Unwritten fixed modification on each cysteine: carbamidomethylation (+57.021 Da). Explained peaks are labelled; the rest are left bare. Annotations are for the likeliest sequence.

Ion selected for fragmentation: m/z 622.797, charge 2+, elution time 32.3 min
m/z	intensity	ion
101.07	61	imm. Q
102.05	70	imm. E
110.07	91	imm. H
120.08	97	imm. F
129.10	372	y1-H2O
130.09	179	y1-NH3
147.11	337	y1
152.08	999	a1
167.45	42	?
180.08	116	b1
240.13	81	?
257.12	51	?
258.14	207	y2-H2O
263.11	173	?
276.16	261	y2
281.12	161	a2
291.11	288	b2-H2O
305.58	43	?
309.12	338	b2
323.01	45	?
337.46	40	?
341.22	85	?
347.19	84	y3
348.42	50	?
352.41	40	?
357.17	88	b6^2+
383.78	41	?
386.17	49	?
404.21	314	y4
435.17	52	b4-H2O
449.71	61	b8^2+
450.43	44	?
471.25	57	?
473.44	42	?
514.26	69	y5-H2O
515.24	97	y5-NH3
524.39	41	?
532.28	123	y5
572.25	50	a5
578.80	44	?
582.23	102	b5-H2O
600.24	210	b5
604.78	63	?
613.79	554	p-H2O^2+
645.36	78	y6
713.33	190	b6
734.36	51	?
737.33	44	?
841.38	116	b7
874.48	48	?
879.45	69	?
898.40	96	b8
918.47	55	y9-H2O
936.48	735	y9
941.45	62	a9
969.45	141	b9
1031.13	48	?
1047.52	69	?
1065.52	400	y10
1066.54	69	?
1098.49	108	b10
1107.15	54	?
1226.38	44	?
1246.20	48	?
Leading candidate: (+42.01)-HEGSFIQGAEK
ID confidence: firm, 99%
Other possibilities: none found
Formula: C54H81N15O19; Calculated mass: 1243.5833 Da; Share of listed intensity explained: 82%; Bonds covered: 8 of 10; Order taken from the database: G3-F5

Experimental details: The biological material was derived from Homo sapiens. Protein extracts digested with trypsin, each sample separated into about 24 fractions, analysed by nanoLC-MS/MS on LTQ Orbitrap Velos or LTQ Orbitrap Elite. Protein cleavage by trypsin. Fragmentation technique: HCD.